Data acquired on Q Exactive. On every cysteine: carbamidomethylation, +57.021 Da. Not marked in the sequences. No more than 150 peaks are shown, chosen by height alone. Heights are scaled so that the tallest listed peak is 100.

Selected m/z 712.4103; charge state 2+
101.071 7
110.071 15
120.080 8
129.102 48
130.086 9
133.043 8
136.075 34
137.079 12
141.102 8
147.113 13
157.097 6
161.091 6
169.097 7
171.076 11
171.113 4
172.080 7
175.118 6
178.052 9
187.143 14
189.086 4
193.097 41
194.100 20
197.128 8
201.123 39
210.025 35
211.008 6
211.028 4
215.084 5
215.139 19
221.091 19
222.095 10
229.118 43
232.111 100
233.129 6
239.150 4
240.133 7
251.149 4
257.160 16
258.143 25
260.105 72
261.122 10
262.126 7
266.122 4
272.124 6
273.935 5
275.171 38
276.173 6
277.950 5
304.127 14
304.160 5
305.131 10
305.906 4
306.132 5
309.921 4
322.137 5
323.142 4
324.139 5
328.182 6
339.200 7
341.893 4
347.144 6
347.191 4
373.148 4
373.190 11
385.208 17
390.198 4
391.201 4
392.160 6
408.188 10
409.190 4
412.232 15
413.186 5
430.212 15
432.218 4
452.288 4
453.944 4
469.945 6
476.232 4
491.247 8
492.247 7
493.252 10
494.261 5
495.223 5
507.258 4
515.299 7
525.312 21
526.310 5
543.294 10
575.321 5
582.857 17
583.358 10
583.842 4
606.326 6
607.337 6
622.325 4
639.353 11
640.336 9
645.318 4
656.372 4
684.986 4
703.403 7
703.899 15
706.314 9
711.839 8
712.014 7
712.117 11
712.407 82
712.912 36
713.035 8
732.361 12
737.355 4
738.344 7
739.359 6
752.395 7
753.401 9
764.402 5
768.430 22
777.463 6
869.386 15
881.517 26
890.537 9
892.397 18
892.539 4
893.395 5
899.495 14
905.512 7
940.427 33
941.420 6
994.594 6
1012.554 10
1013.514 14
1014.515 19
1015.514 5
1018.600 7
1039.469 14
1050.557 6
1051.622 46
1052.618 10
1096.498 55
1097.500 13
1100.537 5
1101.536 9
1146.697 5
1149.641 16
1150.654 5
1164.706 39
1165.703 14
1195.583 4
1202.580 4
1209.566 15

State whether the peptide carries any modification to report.
Nope.

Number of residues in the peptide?
12 residues in total.

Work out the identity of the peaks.
* 147.11 = y1 +K
* 275.17 = y2 +Q
* 412.23 = y3 +H
* 525.31 = y4 +L
* 640.34 = y5 +D
* 768.43 = y6 +K
* 881.52 = y7 +L
* 994.59 = y8 +L
* 1051.62 = y9 +G
* 1164.71 = y10 +L
* 582.86 = y10++
* 260.11 = b2 +CV
* 373.19 = b3 +L
* 430.21 = b4 +G
* 543.29 = b5 +L
* 656.37 = b6 +L
* 899.50 = b8 +KD
* 1149.64 = b10 +LH
* 575.32 = b10++
* 639.35 = b11++ +Q
* 129.10 = y1-H2O
* 130.09 = y1-NH3
* 257.16 = y2-H2O
* 258.14 = y2-NH3
* 622.33 = y5-H2O
* 1146.70 = y10-H2O
* 133.04 = a1
* 232.11 = a2
* 515.30 = a5
* 703.40 = prec-H2O++
* 703.90 = prec-NH3++
* 712.41 = prec++
* 171.11 = internal-LG
* 201.12 = internal-DL-CO
* 229.12 = internal-DL
* 251.15 = internal-LH
* 266.12 = internal-HQ
* 101.07 = Imm-Q
* 110.07 = Imm-H
* 276.17 = y2 iso1
* 526.31 = y4 iso1
* 583.36 = y10++ iso1
* 712.91 = prec++ iso1
* 1052.62 = y9 iso1
* 1150.65 = b10 iso1
* 1165.70 = y10 iso1

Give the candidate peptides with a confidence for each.
1. CVLGLLKDLHQK, probability 99%

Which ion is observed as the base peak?
m/z: 232.111 | Ion: a2 | Description: the first 2 residues (CV), charge 1+, minus CO

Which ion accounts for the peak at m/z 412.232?
The ion y3 accounts for m/z 412.232: the last 3 residues (HQK), charge 1+.

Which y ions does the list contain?
y1, y2, y3, y4, y5, y6, y7, y8, y9 and y10.

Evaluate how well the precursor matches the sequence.
Referenced to the computed m/z of 712.4081, the error is +3.0 ppm.